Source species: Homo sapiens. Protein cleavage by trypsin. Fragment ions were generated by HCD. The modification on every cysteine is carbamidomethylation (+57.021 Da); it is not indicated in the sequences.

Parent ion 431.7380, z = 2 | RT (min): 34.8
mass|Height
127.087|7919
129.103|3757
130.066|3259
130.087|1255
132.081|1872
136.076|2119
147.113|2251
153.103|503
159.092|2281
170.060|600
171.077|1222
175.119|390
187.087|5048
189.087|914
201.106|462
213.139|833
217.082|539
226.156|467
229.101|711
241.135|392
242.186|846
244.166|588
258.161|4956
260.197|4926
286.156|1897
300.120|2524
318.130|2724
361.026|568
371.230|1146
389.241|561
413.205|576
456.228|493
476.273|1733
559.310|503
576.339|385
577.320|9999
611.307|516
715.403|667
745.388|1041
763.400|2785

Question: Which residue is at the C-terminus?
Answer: K, lysine.

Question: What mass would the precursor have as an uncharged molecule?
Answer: 861.461 Da, i.e. (m/z − 1.00728) × 2.

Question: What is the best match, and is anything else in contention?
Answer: VWTSQ[Deamidated]LK
Chance of being right: 0.99
Not ruled out: none

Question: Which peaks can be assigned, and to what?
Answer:
y(1)-H2O: 129.103
y(1)-NH3: 130.087
y(1): 147.113
imm(W): 159.092
internal TS-H2O: 171.077
internal TS: 189.087
internal SQ[Deamidated]: 217.082
y(2)-H2O: 242.186
a(2): 258.161
y(2): 260.197
b(2): 286.156
internal TSQ[Deamidated]-H2O: 300.120
internal TSQ[Deamidated]: 318.130
y(3)-H2O: 371.230
y(3): 389.241
b(4)-H2O: 456.228
y(4): 476.273
y(5)-H2O: 559.310
y(5): 577.320
y(6)-H2O: 745.388
y(6): 763.400

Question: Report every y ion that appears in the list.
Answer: y1, y2, y3, y4, y5 and y6.

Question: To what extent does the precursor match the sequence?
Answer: That is an error of +2.1 ppm, since the calculated m/z is 431.7371.